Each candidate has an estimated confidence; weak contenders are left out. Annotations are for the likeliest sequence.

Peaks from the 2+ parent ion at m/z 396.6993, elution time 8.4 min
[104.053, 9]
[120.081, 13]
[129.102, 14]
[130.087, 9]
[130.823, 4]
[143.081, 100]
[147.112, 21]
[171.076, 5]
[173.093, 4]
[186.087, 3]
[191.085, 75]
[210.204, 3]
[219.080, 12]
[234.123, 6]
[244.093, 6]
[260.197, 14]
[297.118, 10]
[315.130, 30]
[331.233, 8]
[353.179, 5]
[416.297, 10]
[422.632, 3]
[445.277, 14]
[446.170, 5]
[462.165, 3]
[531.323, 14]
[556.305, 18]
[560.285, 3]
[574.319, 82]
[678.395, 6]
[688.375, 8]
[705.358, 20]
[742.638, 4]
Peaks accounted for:
y5: 574.319
a2: 191.085
int(ENA): 315.130
y1: 147.112
y6: 705.358
y5-H2O: 556.305
y2: 260.197
y4: 445.277
y1-H2O: 129.102
b2: 219.080
int(ENA-H2O): 297.118
imm M: 104.053
y1-NH3: 130.087
y3: 331.233
int(EN): 244.093
y6²⁺: 353.179
int(MENA): 446.170
int(NA): 186.087
b4: 462.165
Putative peptide: SMENALK
Est. probability: 0.99
Elemental formula: C32H57N9O12S
Precursor error: -0.9 ppm
Explained intensity: 66%
Backbone bonds with an ion: 6 of 6
Source protein: 3-oxoacyl-[acyl-carrier-protein] synthase 2 (fabF, A0A4P9C408)
Order taken from the database: none

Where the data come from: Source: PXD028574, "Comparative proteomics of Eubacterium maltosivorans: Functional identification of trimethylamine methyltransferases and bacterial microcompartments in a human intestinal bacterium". Sample species: Eubacterium maltosivorans. Conditions of this sample: material: cells; medium: basal medium with 2.5 g/L peptone and 2.5 g/L yeast extract; time: late exponential phase. Digestion protease: trypsin. Tandem mass spectra were obtained on Orbitrap Exploris 480 by means of HCD fragmentation.